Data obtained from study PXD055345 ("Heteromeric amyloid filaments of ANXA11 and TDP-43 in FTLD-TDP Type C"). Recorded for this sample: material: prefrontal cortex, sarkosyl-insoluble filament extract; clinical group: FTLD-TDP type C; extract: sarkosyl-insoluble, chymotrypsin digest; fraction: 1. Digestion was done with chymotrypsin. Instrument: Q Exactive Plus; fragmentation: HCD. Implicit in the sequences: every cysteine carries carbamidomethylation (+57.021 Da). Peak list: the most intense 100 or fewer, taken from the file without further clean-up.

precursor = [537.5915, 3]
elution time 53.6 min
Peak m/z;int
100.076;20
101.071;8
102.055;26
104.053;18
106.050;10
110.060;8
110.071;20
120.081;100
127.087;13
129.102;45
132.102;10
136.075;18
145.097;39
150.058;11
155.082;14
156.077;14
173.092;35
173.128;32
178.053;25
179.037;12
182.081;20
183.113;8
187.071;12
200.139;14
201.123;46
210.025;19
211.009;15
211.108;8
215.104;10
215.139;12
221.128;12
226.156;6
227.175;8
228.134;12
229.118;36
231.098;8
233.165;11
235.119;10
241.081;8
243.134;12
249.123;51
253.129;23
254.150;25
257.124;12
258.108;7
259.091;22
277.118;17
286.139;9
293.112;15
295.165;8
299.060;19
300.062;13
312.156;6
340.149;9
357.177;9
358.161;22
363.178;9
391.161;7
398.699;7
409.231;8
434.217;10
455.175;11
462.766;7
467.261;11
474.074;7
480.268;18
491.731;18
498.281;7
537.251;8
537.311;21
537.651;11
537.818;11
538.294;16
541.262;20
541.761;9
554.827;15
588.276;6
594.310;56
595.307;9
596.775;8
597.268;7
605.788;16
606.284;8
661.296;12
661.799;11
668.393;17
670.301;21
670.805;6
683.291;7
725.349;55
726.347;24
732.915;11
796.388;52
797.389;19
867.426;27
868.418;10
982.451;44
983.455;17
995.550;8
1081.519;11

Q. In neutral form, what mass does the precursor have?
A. 1609.753 Da, where the mass equals 3 times (m/z − 1.00728).

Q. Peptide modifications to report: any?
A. No modifications to list.

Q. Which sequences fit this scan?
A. ATVEEVDAAMNARPH, high, 99%

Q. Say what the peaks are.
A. imm. E (102.055), imm. M (104.053), imm. H (110.071), a2 (145.097), b2-H2O (155.082), y1 (156.077), b2 (173.092), y2-H2O (235.119), y2 (253.129), b3-H2O (254.150), DAA internal (258.108), VDA internal (286.139), VEE-H2O internal (340.149), VDAA internal (357.177), VEE internal (358.161), y6^2+ (363.178), y7^2+ (398.699), y3 (409.231), y8^2+ (434.217), y4 (480.268), y9^2+ (491.731), y10^2+ (541.262), y10^2+ iso1 (541.761), y5 (594.310), y11-H2O^2+ (596.775), y11-NH3^2+ (597.268), y11^2+ (605.788), y12-H2O^2+ (661.296), y12-H2O^2+ iso1 (661.799), y12^2+ (670.301), y12^2+ iso1 (670.805), y6 (725.349), y6 iso1 (726.347), y7 (796.388), y7 iso1 (797.389), y8 (867.426), y9 (982.451), y9 iso1 (983.455), y10 (1081.519)

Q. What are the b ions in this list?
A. b2.

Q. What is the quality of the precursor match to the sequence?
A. Expected m/z 537.5912; deviation +0.5 ppm.